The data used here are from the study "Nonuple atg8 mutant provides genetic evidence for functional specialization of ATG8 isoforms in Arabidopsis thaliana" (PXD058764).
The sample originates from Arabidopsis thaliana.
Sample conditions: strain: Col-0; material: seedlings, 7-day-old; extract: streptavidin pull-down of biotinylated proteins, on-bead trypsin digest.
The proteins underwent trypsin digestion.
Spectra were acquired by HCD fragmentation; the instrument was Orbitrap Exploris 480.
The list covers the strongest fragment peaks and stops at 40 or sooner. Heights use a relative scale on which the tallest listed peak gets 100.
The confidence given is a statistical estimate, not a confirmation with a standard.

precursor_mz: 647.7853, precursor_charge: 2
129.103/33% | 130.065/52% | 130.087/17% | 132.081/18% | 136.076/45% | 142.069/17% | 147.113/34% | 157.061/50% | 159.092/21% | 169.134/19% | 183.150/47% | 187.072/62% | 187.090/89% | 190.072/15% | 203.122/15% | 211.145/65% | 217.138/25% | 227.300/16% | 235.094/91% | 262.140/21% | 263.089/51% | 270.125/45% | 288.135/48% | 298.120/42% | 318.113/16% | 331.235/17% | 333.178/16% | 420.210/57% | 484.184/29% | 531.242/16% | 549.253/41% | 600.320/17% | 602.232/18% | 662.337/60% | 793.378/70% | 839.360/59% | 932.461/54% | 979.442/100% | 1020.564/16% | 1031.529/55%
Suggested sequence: EWGEMLESADK
Match probability: 0.99
Modifications: none
Elemental formula: C55H83N13O21S
Monoisotopic mass: 1293.5547 Da
Precursor error: +1.0 ppm
Matched intensity: 39%
Residues the ladder does not order: E1-W2, G3-E4
Fragment annotation: y1-H2O 129.103, y1-NH3 130.087, y1 147.113, immonium W 159.092, y2 262.140, a2 288.135, b2-H2O 298.120, int(GEM) 318.113, y3 333.178, y4 420.210, b4-H2O 484.184, y5-H2O 531.242, y5 549.253, y6 662.337, y7 793.378, y9 979.442